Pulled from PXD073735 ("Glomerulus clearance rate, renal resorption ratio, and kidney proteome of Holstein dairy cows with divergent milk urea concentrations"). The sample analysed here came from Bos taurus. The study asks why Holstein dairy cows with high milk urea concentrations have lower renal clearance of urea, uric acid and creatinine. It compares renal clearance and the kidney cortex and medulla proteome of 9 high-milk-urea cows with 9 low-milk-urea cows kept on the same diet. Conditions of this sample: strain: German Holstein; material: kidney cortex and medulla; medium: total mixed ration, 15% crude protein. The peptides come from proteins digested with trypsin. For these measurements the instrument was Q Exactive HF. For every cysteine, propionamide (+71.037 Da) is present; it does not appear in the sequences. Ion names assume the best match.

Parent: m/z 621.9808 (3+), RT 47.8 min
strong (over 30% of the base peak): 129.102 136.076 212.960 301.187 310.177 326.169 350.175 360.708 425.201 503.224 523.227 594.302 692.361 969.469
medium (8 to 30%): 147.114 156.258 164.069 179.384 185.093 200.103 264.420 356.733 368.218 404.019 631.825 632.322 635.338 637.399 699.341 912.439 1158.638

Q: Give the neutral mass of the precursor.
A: Taking the proton mass 1.00728 off the m/z and then multiplying by 3 gives 1862.921 Da.

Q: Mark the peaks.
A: y1-H2O (129.102); Y immonium (136.076); y1 (147.114); y2 (310.177); PID internal (326.169); b6++ (350.175); y3 (425.201); KQDM internal (503.224); y12++ (631.825); y12++ M+1 (632.322); y5 (635.338); y6 (692.361); b6 (699.341); y8 (912.439); y9 (969.469)

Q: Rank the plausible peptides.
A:
1. VKQDMPPVGGYGPIDYK - almost certain, 99%